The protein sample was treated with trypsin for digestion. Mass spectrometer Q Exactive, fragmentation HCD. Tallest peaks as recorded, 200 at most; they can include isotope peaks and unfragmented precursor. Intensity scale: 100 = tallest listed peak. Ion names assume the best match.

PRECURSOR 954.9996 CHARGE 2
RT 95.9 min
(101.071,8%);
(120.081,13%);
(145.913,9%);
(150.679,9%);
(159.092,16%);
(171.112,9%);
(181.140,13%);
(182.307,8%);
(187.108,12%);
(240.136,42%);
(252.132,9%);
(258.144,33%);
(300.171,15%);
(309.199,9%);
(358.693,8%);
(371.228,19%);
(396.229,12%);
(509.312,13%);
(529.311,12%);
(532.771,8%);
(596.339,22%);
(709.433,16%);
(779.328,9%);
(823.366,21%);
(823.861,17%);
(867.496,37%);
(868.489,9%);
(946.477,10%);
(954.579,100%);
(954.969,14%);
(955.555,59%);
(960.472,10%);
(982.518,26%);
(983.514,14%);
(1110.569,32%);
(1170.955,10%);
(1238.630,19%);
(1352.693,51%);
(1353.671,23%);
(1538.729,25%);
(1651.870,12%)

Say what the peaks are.
181.14: y1 +R[Label:13C(6)]
309.20: y2 +Q
396.23: y3 +S
509.31: y4 +L
596.34: y5 +S
709.43: y6 +L
867.50: y8 +GT
982.52: y9 +D
1110.57: y10 +Q
1238.63: y11 +Q
1352.69: y12 +N
1651.87: y14 +LW
258.14: b3 +GSL
371.23: b4 +L
240.14: b3-H2O
946.48: precursor-NH3²⁺
300.17: int. LW
101.07: imm(Q)
159.09: imm(W)
983.51: y9 iso1

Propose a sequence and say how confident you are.
GSLLWNQQDGTLSLSQR[Label:13C(6)]
Match confidence: 99%

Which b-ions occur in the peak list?
b3 and b4.

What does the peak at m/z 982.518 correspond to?
It is y9 at m/z 982.518: the last 9 residues (DGTLSLSQR), charge 1+.